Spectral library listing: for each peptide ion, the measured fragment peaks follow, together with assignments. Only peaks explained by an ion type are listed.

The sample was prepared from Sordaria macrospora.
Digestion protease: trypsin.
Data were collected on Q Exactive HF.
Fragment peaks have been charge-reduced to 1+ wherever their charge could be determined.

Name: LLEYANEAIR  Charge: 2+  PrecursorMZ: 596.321
86.097 <100> immonium L/I
199.181 <47> a2
136.076 <21> immonium Y
965.462 <19> y8
227.175 <17> b2
175.119 <15> y1
836.422 <14> y7
84.045 <6> immonium E-H2O
102.055 <4> immonium E
673.367 <4> y6
818.409 <3> y7-H2O
288.202 <3> y2
602.323 <3> y5
Estimated confidence: 99%

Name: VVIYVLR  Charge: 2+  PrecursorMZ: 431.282
72.082 <100> immonium V
171.149 <66> a2
86.097 <57> immonium L/I
199.144 <11> b2
663.413 <10> y5
550.339 <8> y4
175.119 <8> y1
387.277 <7> y3
Estimated confidence: 95%

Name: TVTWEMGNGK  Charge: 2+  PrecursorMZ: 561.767
173.129 <100> a2
201.124 <24> b2
635.286 <14> y6
129.102 <11> y1-H2O
260.141 <10> TW-CO internal
375.200 <10> y4
506.242 <10> y5
87.057 <8> immonium N
922.410 <8> y8
84.082 <7> immonium K-NH3
84.046 <6> immonium E-H2O
288.136 <6> TW internal
159.093 <4> immonium W
821.365 <3> y7
186.125 <3> y2-H2O
102.056 <2> immonium E
302.170 <2> b3
Estimated confidence: 99%

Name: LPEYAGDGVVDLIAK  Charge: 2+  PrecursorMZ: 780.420
136.076 <100> immonium Y
199.181 <90> LI-CO internal
227.103 <84> PE internal
227.176 <62> LI internal
129.102 <46> y1-H2O
218.151 <46> y2
183.150 <44> a2
211.145 <42> b2
147.113 <42> y1
199.108 <42> PE-CO internal
340.186 <33> b3
986.544 <32> y10
390.166 <31> PEY internal
444.319 <30> y4
1057.585 <24> y11
130.086 <19> y1-NH3
814.500 <17> y8
1220.644 <17> y12
475.251 <16> a4
331.233 <15> y3
658.412 <13> y6
559.344 <8> y5
201.123 <8> y2-NH3
265.117 <7> EY-CO internal
215.103 <7> VD internal
1349.702 <7> y13
1116.515 <6> b11
293.113 <6> EY internal
200.138 <6> y2-H2O
157.097 <5> GV internal
322.176 <5> b3-H2O
503.246 <4> b4
Estimated confidence: 99%

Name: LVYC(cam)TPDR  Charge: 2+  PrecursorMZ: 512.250
86.097 <100> immonium L/I
185.166 <84> a2
72.082 <47> immonium V
136.076 <43> immonium Y
175.119 <22> y1
213.160 <22> b2
811.345 <21> y6
488.247 <15> y4
370.171 <4> y3-NH3
387.200 <4> y3
Estimated confidence: 99%